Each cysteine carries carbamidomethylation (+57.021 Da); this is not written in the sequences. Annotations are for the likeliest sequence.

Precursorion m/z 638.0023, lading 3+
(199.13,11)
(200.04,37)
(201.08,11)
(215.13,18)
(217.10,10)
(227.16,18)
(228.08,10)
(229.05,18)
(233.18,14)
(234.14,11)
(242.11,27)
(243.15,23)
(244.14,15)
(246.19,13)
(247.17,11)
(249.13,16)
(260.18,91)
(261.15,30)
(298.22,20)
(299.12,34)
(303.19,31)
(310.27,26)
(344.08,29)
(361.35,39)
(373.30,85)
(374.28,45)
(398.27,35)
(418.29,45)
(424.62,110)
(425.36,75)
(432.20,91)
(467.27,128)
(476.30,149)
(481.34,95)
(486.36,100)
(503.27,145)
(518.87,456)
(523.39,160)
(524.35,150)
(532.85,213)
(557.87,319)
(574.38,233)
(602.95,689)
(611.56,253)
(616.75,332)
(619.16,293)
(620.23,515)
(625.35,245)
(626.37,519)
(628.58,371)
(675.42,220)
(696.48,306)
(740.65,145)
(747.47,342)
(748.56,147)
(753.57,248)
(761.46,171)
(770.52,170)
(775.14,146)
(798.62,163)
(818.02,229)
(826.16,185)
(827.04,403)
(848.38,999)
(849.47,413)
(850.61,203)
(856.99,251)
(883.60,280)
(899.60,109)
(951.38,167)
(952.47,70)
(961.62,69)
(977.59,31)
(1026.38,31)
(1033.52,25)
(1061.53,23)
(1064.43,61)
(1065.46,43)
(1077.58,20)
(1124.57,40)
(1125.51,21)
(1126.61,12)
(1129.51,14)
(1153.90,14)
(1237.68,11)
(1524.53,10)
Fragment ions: 486.36 -> y4 | 747.47 -> y6 | 848.38 -> y7 | 424.62 -> y7++ | 961.62 -> y8 | 481.34 -> y8++ | 951.38 -> b8 | 476.30 -> b8++ | 1064.43 -> b9 | 532.85 -> b9++ | 883.60 -> b15++ | 467.27 -> b8-H2O++ | 574.38 -> b10-H2O++ | 432.20 -> a4 | 260.18 -> y2 or b2 | 373.30 -> y3 or b3 | 761.46 -> b13-H2O++ or y13-H2O++ | 770.52 -> b13++ or y13++ | 818.02 -> b14-H2O++ or y14-H2O++ | 827.04 -> y14++ or b14++ | 748.56 -> y6 M+1 | 849.47 -> y7 M+1 | 952.47 -> b8 M+1 | 1065.46 -> b9 M+1
Assignment: MKLSDFNDITNM[Oxidation]LLLK
Est. probability: 0.99
PTMs: oxidation on M12
Molecular formula: C84H142N20O26S2
Monoisotopic mass: 1910.9846 Da
Explained intensity: 40%
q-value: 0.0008
Protein: DNA-dependent protein kinase catalytic subunit (PRKDC, P78527)
Protein positions: 3654-3669
Protein's organism: Homo sapiens
Measured neutral mass: 1910.985 Da
Order taken from the database: M1-D8, N11-M12

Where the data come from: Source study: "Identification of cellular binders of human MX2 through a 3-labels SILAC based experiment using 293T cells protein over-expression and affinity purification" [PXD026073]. This sample is of Homo sapiens origin. Digestion enzyme: trypsin. MS/MS acquired on LTQ Orbitrap Velos. Fragment tolerance: 0.5 m/z.